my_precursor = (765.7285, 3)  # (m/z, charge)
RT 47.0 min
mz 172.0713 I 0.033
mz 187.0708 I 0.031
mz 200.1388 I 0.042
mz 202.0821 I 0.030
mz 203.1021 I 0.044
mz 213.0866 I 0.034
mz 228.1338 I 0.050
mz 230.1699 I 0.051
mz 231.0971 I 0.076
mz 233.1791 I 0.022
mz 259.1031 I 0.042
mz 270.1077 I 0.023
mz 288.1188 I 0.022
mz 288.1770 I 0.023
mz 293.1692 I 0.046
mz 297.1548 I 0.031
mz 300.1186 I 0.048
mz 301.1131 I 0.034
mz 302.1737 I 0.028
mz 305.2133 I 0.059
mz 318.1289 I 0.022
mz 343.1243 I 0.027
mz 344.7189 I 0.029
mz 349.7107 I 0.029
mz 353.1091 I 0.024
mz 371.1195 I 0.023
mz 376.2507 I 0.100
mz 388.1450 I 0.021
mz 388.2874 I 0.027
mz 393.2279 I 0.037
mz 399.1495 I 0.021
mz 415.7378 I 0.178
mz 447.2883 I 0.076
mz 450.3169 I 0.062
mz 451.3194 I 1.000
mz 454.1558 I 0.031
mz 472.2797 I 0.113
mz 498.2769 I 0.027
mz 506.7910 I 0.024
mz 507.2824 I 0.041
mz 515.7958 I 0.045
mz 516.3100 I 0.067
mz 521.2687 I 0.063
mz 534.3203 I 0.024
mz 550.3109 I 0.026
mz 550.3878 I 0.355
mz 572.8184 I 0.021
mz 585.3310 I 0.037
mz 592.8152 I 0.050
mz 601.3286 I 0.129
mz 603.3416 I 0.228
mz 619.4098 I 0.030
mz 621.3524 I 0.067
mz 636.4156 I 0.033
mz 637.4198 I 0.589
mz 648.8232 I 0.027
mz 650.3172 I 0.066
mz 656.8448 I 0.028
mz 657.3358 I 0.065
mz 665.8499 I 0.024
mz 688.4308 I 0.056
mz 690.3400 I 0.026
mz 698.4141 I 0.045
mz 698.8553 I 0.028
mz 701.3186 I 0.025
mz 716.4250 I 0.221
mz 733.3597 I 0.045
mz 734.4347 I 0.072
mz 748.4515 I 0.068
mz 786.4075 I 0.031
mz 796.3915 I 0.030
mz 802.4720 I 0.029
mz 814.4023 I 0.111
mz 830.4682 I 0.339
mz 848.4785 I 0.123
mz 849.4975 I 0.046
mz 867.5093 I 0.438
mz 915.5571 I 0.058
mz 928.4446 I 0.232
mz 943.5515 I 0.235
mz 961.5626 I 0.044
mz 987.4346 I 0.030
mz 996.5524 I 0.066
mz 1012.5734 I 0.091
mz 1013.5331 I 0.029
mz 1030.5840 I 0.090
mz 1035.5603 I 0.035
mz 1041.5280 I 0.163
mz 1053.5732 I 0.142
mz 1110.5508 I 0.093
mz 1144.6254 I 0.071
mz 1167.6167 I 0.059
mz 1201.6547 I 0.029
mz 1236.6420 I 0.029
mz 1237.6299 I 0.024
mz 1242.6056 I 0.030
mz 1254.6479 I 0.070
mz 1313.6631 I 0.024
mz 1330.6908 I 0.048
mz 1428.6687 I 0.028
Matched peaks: y1 (451.3194), y2 (550.3878), y3 (637.4198), y5 (867.5093), y6 (996.5524), y7 (1053.5732), y8 (1167.6167), y9 (1254.6479), b1 (376.2507), b2 (447.2883), b3 (534.3203), b4 (701.3186), b5 (814.4023), b6 (928.4446), b7 (1041.5280), b9 (1242.6056), b11 (1428.6687), y3-H2O (619.4098), y4-H2O (748.4515), y5-H2O (849.4975), y7-H2O (1035.5603), y9-H2O (1236.6420), y9-NH3 (1237.6299), b3-H2O (516.3100), b4-H3PO4 (603.3416), b5-H3PO4 (716.4250), b5-H2O (796.3915), b6-H3PO4 (830.4682), b7-H3PO4 (943.5515), b8-H3PO4 (1030.5840), b8-H2O (1110.5508), b9-H3PO4 (1144.6254), b10-H3PO4 (1201.6547), b11-H3PO4 (1330.6908), a5 (786.4075), a7 (1013.5331), internal-NG (172.0713), internal-GE (187.0708), internal-LN-CO (200.1388), internal-SN (202.0821), internal-ET-CO (203.1021), internal-ET-H2O (213.0866), internal-LN (228.1338), internal-ET (231.0971), internal-SNG (259.1031), internal-GET-H2O (270.1077), internal-GET (288.1188), internal-TES-H2O (300.1186), internal-NGE (301.1131), internal-TES (318.1289), internal-SNGE (388.1450), cleaved tag (305.2133)
Hits:
  [+304.2071]-AASS[+79.9663]LNLSNGETESVK[+304.2071] (confidence 65%)
  [+304.2071]-AAS[+79.9663]SLNLSNGETESVK[+304.2071] (confidence 35%)
Organism: Homo sapiens

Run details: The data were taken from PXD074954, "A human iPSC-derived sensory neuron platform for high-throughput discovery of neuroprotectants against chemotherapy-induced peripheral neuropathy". Biological source: Homo sapiens. Recorded for this sample: run type: fraction series; extract: Fe-NTA phosphopeptide enrichment; fraction: 18. Digestion enzyme: trypsin. Fragmentation: HCD; instrument: Orbitrap Ascend.